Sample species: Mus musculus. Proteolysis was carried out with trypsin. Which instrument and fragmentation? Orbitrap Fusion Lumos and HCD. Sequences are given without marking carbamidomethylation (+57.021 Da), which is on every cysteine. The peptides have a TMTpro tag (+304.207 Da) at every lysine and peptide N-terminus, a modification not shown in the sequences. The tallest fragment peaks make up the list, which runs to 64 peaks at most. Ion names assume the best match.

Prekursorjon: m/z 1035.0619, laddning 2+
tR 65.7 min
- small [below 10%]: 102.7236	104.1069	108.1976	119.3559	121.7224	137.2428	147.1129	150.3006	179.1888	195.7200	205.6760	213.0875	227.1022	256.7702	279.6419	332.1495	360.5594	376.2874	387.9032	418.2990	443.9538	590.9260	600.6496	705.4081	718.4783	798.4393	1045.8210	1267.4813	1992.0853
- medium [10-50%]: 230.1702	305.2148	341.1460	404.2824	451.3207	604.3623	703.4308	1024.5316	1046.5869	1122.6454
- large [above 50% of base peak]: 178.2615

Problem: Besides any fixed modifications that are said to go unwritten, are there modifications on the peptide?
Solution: Nope.

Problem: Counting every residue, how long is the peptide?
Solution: 13 residues long.

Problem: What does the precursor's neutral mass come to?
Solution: The neutral mass is 2068.109 Da, from (m/z − 1.00728) × 2.

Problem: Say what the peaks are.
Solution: 451.32 is y1 +K, 798.44 is y4 +SME, 1024.53 is y6 +PE, 404.28 is b1 +V, 604.36 is b3 +AE, 703.43 is b4 +V, 376.29 is a1, 305.21 is intact tag

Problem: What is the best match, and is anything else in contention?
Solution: VAEVLNDPESMEK - 99%

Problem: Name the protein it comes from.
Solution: Kinesin light chain 1 (Klc1, O88447), residues 505 to 517.

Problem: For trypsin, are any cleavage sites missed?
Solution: There are none.

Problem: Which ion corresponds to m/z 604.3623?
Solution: m/z 604.3623, ion b3, the first 3 residues (VAE), charge 1+.

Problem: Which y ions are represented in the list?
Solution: y1, y4 and y6.